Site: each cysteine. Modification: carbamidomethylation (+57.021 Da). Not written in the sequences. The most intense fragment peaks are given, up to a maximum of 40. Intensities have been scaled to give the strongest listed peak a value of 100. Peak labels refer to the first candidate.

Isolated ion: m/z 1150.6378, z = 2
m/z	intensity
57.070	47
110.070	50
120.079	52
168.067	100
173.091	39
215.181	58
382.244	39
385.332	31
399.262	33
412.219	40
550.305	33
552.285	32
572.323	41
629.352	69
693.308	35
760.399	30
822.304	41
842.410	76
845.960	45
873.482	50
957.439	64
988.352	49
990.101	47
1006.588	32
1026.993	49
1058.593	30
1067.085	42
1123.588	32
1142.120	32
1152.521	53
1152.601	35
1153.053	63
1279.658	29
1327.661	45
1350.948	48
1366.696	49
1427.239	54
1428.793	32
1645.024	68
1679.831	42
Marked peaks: {"b6": 629.352, "Imm-H": 110.070, "b8": 873.482, "b5": 572.323, "precursor-NH3++": 1142.120, "b7": 760.399, "y20++": 1058.593}
Potential peptides:
  LAHHLGMIAGGTGITPMLQLIR (60%)

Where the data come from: Species sampled: Equus caballus. Conditions of this sample: material: spermatozoa; method: reversed-phase UHPLC, positive ESI, Q-TOF, auto MS/MS, label-free. Enzyme: trypsin. Peptide fragmentation: CID.